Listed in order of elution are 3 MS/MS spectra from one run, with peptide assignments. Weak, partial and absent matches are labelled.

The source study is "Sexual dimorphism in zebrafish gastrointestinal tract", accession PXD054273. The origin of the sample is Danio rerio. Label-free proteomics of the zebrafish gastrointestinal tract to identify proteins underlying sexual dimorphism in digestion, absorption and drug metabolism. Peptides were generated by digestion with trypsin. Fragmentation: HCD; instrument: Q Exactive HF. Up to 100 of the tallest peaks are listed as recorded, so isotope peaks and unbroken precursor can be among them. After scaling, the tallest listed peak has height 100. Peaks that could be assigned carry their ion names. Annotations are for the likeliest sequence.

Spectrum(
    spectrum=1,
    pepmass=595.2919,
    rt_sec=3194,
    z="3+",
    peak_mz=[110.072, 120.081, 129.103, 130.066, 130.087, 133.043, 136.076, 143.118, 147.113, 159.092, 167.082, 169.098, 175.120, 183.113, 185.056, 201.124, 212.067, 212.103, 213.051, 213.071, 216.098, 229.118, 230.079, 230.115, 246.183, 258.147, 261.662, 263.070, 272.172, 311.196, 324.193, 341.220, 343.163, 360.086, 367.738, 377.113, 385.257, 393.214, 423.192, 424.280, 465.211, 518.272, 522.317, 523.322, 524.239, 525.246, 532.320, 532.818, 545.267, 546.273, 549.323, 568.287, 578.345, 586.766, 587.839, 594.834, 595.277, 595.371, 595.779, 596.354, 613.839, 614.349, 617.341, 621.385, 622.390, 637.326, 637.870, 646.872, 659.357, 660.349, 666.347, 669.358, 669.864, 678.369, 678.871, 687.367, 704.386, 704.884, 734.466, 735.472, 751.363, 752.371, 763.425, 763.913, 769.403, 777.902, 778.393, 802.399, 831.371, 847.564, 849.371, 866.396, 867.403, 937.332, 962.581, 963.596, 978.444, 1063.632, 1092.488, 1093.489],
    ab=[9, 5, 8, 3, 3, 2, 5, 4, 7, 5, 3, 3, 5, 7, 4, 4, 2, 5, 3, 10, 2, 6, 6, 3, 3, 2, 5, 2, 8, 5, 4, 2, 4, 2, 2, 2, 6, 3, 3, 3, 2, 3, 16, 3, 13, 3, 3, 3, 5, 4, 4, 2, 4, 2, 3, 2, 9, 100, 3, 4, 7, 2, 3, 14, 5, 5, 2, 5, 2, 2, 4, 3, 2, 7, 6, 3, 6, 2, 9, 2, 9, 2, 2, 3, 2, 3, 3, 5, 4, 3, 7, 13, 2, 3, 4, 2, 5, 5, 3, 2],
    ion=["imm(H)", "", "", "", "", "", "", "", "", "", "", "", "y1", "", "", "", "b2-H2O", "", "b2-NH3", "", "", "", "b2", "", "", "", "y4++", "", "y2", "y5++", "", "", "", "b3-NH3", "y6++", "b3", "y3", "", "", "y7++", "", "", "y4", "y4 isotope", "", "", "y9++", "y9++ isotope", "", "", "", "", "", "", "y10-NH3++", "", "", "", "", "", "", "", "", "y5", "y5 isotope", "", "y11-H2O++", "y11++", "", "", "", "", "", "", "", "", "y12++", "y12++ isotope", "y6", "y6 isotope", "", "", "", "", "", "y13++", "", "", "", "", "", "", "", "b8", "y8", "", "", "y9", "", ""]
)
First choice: N(deam)NM(ox)DTQTDIIVHLPR
Match confidence: 70%
Lower-ranked matches: NN(deam)M(ox)DTQTDIIVHLPR [25%]

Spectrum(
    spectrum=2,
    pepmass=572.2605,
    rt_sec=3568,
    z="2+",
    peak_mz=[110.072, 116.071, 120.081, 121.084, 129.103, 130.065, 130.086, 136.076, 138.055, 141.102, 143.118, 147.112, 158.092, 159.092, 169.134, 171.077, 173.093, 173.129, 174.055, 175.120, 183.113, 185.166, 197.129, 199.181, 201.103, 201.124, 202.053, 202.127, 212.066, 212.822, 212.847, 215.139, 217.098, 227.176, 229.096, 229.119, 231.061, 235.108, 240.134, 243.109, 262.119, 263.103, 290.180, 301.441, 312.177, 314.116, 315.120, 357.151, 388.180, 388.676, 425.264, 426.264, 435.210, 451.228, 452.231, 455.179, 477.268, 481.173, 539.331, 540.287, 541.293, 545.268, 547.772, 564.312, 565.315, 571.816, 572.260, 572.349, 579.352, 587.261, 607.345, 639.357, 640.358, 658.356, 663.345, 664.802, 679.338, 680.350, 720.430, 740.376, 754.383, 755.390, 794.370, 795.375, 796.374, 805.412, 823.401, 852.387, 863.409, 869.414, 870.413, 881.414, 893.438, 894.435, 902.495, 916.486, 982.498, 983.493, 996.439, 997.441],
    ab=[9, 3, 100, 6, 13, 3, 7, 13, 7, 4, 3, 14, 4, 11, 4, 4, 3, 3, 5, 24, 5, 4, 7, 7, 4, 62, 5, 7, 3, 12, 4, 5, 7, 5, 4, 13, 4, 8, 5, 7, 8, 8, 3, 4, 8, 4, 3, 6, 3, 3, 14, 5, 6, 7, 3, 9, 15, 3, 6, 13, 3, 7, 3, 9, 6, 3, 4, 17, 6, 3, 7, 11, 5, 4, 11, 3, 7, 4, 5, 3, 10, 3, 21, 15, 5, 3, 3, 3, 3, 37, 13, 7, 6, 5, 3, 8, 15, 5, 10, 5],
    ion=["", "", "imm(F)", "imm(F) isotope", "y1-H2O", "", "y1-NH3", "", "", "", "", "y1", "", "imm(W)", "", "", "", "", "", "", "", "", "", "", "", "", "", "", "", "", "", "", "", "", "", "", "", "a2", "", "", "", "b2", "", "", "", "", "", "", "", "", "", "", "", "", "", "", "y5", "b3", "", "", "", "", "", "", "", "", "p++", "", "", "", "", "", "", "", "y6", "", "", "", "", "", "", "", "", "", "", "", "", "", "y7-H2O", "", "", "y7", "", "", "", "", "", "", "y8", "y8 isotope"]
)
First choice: FDW(diox)WGSSVK
Match confidence: 65%

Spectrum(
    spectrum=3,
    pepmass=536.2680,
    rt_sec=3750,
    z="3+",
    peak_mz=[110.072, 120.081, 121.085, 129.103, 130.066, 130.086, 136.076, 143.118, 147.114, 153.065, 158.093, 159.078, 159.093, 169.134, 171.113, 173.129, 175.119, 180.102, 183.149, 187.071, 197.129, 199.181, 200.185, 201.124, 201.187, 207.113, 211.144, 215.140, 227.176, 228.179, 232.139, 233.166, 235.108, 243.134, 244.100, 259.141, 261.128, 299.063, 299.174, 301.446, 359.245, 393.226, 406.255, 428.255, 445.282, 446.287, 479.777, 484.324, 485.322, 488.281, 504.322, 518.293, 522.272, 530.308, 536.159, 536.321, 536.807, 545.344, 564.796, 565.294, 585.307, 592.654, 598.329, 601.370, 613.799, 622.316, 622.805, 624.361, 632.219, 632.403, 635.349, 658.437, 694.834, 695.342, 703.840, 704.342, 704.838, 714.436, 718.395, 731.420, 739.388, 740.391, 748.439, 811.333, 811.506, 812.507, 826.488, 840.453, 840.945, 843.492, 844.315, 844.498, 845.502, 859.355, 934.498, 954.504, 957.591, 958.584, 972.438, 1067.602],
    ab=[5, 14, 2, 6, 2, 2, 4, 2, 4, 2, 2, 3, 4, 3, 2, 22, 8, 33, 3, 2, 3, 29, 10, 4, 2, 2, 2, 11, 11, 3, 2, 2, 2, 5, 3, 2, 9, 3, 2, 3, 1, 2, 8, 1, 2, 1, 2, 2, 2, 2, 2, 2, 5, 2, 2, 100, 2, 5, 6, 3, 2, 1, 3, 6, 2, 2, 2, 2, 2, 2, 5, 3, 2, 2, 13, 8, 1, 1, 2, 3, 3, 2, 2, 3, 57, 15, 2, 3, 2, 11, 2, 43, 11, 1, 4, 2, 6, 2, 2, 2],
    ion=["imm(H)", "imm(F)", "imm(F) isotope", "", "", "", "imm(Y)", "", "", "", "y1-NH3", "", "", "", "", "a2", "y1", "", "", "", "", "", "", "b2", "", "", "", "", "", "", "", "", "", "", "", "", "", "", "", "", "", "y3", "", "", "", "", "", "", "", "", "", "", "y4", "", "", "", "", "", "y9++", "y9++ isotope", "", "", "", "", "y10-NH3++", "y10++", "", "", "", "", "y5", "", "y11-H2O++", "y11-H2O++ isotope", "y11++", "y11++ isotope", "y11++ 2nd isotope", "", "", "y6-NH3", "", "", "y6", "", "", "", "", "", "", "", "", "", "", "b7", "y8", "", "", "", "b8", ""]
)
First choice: SIYDH(cam)GELLEFAR
Match confidence: 60%
Lower-ranked matches: SIYDHGE(cam)LLEFAR [10%]